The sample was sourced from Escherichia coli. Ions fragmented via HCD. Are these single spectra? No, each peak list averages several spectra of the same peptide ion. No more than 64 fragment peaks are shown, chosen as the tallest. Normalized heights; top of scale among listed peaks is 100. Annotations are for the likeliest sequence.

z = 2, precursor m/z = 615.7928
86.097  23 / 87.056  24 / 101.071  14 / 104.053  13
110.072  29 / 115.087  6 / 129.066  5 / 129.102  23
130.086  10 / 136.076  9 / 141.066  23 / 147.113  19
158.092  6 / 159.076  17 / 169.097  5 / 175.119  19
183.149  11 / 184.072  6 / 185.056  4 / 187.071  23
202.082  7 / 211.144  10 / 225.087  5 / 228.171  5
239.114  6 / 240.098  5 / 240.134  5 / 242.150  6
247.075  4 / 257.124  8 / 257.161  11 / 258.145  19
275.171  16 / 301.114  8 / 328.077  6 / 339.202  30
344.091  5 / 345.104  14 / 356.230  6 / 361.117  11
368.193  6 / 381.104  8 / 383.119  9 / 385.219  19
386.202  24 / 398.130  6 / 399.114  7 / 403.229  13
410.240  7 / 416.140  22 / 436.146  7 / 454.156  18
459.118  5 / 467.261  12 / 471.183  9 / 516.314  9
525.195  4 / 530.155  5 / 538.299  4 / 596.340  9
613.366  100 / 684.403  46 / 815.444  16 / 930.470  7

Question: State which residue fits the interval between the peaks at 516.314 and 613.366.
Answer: Measured gap 97.052 versus residue mass 97.053: a match to proline (P).

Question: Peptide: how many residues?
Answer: 11 residues long.

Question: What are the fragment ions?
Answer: y1 +K = 147.113, y2 +Q = 275.171, y3 +Q = 403.229, y4 +L = 516.314, y5 +P = 613.366, y6 +A = 684.403, y7 +M = 815.444, y8 +D = 930.470, b2 +AD = 187.071, b3 +N = 301.114, b4 +D = 416.140, y1-H2O = 129.102, y1-NH3 = 130.086, y2-H2O = 257.161, y2-NH3 = 258.145, y3-H2O = 385.219, y3-NH3 = 386.202, y5-NH3 = 596.340, b4-H2O = 398.130, b4-NH3 = 399.114, b5-NH3 = 530.155, a2 = 159.076, internal-AP = 169.097, internal-PL-CO = 183.149, internal-PL = 211.144, internal-LQ = 242.150, internal-DM = 247.075, internal-QQ = 257.124, internal-PLQ = 339.202, internal-DND = 345.104, internal-NDM = 361.117, internal-APLQ = 410.240, internal-PLQQ = 467.261, immonium L/I = 86.097, immonium N = 87.056, immonium Q = 101.071, immonium M = 104.053

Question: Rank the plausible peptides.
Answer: ADNDMAPLQQK (confident, 99%)

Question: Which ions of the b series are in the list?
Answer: b2, b3 and b4.